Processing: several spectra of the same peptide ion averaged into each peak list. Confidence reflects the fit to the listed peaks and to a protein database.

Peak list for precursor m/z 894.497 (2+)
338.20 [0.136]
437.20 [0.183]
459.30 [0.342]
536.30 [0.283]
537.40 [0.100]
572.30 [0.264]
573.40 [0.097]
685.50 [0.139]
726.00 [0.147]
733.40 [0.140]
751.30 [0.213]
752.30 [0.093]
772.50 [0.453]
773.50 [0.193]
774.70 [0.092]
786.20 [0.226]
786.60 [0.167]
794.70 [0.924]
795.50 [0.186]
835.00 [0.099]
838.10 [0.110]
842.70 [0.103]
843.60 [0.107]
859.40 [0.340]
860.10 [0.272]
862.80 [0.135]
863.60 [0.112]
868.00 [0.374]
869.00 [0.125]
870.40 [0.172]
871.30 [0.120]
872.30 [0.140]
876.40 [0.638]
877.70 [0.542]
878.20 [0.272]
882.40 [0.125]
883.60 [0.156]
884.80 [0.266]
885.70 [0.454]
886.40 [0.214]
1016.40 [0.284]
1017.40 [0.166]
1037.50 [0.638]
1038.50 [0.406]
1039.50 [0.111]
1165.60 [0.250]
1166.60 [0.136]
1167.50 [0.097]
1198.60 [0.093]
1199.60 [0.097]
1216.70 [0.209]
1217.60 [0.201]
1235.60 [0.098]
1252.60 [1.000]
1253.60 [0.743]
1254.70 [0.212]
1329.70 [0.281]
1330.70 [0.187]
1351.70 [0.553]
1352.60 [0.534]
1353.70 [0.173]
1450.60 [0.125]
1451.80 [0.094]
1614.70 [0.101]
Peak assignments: 459.30: y4, 572.30: y5 +L, 685.50: y6 +L, 772.50: y7 +S, 1037.50: y9 +HQ, 1165.60: y10 +Q, 1252.60: y11 +S, 1351.70: y12 +V, 726.00: y13++ +V, 794.70: y14++ +H, 838.10: y15++ +S, 338.20: b3 +LSH, 437.20: b4 +V, 536.30: b5 +V, 751.30: b7 +SQ, 1016.40: b9 +HQ, 1216.70: b11 +SL, 1329.70: b12 +L, 1235.60: y11-NH3, 733.40: b7-H2O, 870.40: b8-H2O, 1198.60: b11-H2O, 1199.60: b11-NH3, 885.70: p-H2O++, 537.40: b5 isotope, 573.40: y5 isotope, 752.30: b7 isotope, 773.50: y7 isotope, 871.30: b8-H2O isotope, 1017.40: b9 isotope, 1038.50: y9 isotope, 1166.60: y10 isotope, 1217.60: b11 isotope, 1253.60: y11 isotope, 1330.70: b12 isotope, 1352.60: y12 isotope
Putative peptide: LSHVVSQHQSLLGNIR
Est. probability: 99%
Mods: none | Molecular formula: C77H130N26O23 | Calculated mass: 1786.9802 Da | Intensity explained: 65% | Residues the ladder does not order: H8-Q9, G13-R16

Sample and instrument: Organism: Rattus norvegicus. Fragmentation technique: CID. MS2 resolution: low (0.5 m/z tolerance).